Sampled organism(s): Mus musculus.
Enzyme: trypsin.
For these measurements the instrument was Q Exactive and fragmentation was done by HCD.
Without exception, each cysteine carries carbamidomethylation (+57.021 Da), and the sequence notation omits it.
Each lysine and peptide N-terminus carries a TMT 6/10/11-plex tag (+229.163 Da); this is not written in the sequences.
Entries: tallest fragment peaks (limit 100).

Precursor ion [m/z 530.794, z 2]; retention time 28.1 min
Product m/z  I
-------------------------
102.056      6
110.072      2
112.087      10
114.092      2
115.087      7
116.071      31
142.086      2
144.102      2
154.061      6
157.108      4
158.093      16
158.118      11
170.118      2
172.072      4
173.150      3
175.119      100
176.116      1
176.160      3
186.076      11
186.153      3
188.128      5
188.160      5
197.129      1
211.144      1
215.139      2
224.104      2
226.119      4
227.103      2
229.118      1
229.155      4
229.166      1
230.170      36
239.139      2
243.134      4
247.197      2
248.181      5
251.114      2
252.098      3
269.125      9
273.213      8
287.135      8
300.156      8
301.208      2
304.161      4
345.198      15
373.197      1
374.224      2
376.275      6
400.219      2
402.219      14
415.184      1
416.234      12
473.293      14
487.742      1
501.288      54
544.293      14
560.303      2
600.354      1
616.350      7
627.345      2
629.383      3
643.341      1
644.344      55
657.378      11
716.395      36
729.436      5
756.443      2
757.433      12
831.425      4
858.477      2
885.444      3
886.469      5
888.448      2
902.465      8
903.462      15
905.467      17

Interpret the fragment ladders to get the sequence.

The precursor is at m/z 530.794, its charge is 2+, and its neutral mass is 1059.573 Da.

y ions, from the C-terminus, starting at water plus a proton (19.018):
y1 175.119: +156.101 = R
y2 304.161: +129.042 = E
y(n) 560.303: +256.142 = an unassigned stretch
y(n) 716.395: +156.092 = possibly R, or G + V
Delta mass, final y ion to intact peptide (MH+): 344.19 = D with the terminal +229.16

b ladder, read from the N-terminal end, beginning with a proton (1.007):
b1 345.198: +344.191 = D with the terminal +229.16
b2 402.219: +57.021 = G
b3 501.288: +99.069 = V
b4 644.344: +143.056 = E(+14.02)
b5 757.433: +113.089 = L/I
b6 886.469: +129.036 = E
Subtract the last b ion from the whole peptide (MH+, less water): 156.10 = R

DGVE[Methyl]IER, calculated mass 1059.576 Da, is the peptide that was matched. Note that the steps do not separate L from I.

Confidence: probable, 90%
Annotation: 175.12 y1 | 304.16 y2 | 560.30 y4 | 716.40 y6 | 345.20 b1 | 402.22 b2 | 501.29 b3 | 644.34 b4 | 757.43 b5 | 886.47 b6 | 157.11 y1-H2O | 158.09 y1-NH3 | 287.14 y2-NH3 | 400.22 y3-NH3 | 374.22 a2 | 473.29 a3 | 616.35 a4 | 729.44 a5 | 858.48 a6 | 215.14 int VE[Methyl]-CO | 243.13 int VE[Methyl] | 300.16 int GVE[Methyl] | 102.06 imm E | 112.09 imm R-NH3 | 230.17 whole tag